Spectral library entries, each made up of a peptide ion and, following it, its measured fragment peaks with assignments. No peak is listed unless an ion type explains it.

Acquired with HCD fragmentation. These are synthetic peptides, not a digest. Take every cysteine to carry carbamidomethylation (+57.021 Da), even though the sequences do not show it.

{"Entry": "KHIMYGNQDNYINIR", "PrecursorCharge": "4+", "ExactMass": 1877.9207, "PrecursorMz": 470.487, "mzs": [136.076,175.119,200.139,228.134,230.077,251.150,258.168,266.161,288.203,339.700,379.245,385.219,402.245,414.194,422.710,455.539,478.227,486.739,498.303,510.286,515.330,535.741,544.253,592.267,592.762,601.274,656.327,673.348,673.801,674.293,678.393,682.805,730.370,792.436,844.410,1201.544], "intensities": [55,8,2,3,2,2,4,3,7,2,8,7,100,5,6,2,17,10,2,7,58,6,17,4,12,39,2,6,2,7,16,19,2,6,2,2], "label": ["immonium Y","y1","int. IN-28","int. IN","int. DN","int. HI","y4^2","b2","y2","y5^2","b3","y3-17","y3","b7-17^2","b7^2","b11^3","b8-17^2","b8^2","y4-17","b4","y4","b9-17^2","b9^2","b10-18^2","b10-17^2","b10^2","b5-17","b5","b11-18^2","b11-17^2","y5","b11^2","b6","y6","b7","b10"]}
How sure: 0.99

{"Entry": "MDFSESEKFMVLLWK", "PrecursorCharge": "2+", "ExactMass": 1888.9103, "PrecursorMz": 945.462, "mzs": [120.080,129.102,147.112,159.091,315.179,333.193,446.276,559.359,610.211,722.834,748.893,779.361,822.432,872.412,936.459,954.390,1280.726,1331.554,1444.640,1557.714], "intensities": [4,8,17,18,7,59,21,25,11,16,16,10,100,16,85,14,15,13,24,35], "label": ["immonium F","y1-18","y1","immonium W","y2-18","y2","y3","y4","b5","b12^2","y12^2","b13^2","y13^2","b14^2","p-18^2","b8","y10","b11","b12","b13"]}
How sure: 0.99

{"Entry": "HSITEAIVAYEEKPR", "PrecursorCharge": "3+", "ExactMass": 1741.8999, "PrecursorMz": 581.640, "mzs": [110.071,136.076,157.133,173.092,173.128,175.119,185.128,197.128,201.087,201.123,215.138,225.098,226.154,272.172,320.157,376.700,400.267,411.211,426.234,446.729,461.752,496.263,529.309,568.271,575.640,588.323,611.319,621.300,639.309,658.353,703.370,734.381,752.393,759.912,803.428,803.929,821.414,851.460,892.452,922.501,991.519], "intensities": [23,34,6,9,5,8,5,4,10,7,6,18,6,21,11,17,11,20,33,26,13,28,21,7,100,6,6,5,52,30,12,13,56,26,25,27,47,19,51,14,23], "label": ["immonium H","immonium Y","int. AI-28","int. EA-28","int. SI-28","y1","int. AI","int. IT-18","int. EA","int. SI","int. IT","b2","int. KP","y2","b6^2","b7^2","y3","y6^2","b8^2","y7^2","b9^2","y8^2","y4","b5","p-18^3","y10^2","a6","b6-18","b6","y5","y12^2","b7-18","b7","y13^2","y14^2","y14^2 13C","y6","b8","y7","b9","y8"]}
How sure: 0.99

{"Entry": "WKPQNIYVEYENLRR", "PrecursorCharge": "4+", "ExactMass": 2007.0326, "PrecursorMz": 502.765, "mzs": [136.076,159.092,298.154,319.159,327.672,340.162,360.190,375.700,384.214,414.547,425.731,452.244,457.234,490.252,498.509,498.760,539.786,565.294,607.992,621.317,637.310,654.335,677.858,734.882,750.394,767.423], "intensities": [6,3,2,4,4,2,2,6,7,6,4,4,2,23,50,51,49,10,15,100,6,11,7,3,3,5], "label": ["immonium Y","immonium W","b2-17","b5-17^2","b5^2","int. PQN","y8^3","b6-17^2","b6^2","y9^3","y6^2","y10^3","b7-17^2","y7^2","p-17^4","p-17^4 13C","y8^2","y13^3","y14^3","y9^2","b5-17","b5","y10^2","y11^2","b6-17","b6"]}
How sure: 0.99